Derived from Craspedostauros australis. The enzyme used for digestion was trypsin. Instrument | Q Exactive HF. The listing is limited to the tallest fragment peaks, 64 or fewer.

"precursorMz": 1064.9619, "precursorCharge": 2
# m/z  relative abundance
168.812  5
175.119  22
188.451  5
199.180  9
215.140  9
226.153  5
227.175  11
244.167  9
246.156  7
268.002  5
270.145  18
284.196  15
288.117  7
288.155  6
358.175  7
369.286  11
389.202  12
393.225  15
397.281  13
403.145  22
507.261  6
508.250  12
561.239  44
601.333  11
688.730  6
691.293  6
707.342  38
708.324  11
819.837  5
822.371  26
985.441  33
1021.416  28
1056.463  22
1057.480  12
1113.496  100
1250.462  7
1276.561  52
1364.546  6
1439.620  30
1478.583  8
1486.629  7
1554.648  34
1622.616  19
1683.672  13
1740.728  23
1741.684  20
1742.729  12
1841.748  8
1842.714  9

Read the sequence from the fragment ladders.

Neutral mass 2127.909 Da (precursor m/z 1064.9619, 2+).

y series (read from the C-terminus; start 19.018, water plus a proton):
y1 175.119: +156.101 = R
y2 246.156: +71.037 = A
y3 393.225: +147.069 = F
y4 508.250: +115.025 = D
y6 707.342: +199.092 = a gap that may be A + Q (this step gives no order)
y7 822.371: +115.029 = D
y8 985.441: +163.070 = Y
y9 1056.463: +71.022 = A
y10 1113.496: +57.033 = G
y11 1276.561: +163.065 = Y
y12 1439.620: +163.059 = Y
y13 1554.648: +115.028 = D
y14 1683.672: +129.024 = E
y16 1841.748: +158.076 = a gap that may be A + S, or G + T (this step gives no order)
From: last y ion; to: whole peptide (MH+); difference: 287.17 = an unresolved gap

b series, N-terminal end first, starting from the mass of a proton (1.007):
b ion 288.155: +287.148 = a gap that may be M + R (this step gives no order)
b ion 389.202: +101.047 = T

b 389.202 plus y 1683.672 differs from the neutral mass plus two protons by 57.05 = G

Result: {287.148}TGEDYYGAYD{199.092}DFAR, incomplete where a mass is shown.

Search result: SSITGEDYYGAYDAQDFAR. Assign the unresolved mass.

SSI accounts for the 287.148 gap (calc. 287.148).
AQ accounts for the 199.092 gap (calc. 199.096).
Total: 2127.902 Da calculated, 2127.909 Da from the precursor.

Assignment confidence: 0.99
What each peak is:
mz,ion
175.119,y1
215.140,int. IT
246.156,y2
270.145,b3-H2O
288.117,int. TGE
288.155,b3
389.202,b4
393.225,y3
403.145,int. TGED
508.250,y4
707.342,y6
822.371,y7
985.441,y8
1056.463,y9
1113.496,y10
1276.561,y11
1439.620,y12
1554.648,y13
1683.672,y14
1740.728,y15
1841.748,y16